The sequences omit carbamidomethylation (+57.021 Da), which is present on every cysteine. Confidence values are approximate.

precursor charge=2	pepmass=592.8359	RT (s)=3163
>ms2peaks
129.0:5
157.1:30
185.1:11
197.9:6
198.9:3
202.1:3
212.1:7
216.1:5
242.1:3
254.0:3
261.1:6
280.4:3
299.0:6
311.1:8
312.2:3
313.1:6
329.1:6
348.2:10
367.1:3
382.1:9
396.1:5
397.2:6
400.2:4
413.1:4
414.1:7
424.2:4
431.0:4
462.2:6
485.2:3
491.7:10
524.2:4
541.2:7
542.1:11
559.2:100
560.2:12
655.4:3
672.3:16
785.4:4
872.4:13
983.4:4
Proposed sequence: ALQSLIPNSNK [confident, 99%]
PTMs: none
Theoretical neutral mass: 1183.6561 Da
Explained intensity: 73%
Order not shown by the fragments: A1-L2, N10-K11
Assignments: 129.0 y1-H2O+; 157.1 a2+; 185.1 b2+; 261.1 y2+; 313.1 b3+; 348.2 y3+; 382.1 b4-H2O+; 400.2 b4+; 462.2 y4+; 485.2 a5+; 491.7 y9-H2O++; 541.2 y5-H2O+; 542.1 y5-NH3+; 559.2 y5+; 560.2 y5+ isotope; 672.3 y6+; 785.4 y7+; 872.4 y8+

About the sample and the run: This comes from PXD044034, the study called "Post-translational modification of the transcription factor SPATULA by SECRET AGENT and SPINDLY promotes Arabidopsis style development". The material is from Arabidopsis thaliana. Experimental condition: material: inflorescence. The peptides come from proteins digested with trypsin. The instrument in this experiment was Orbitrap Fusion; ions were fragmented by HCD. The fragment scans are low resolution (about ±0.5 m/z).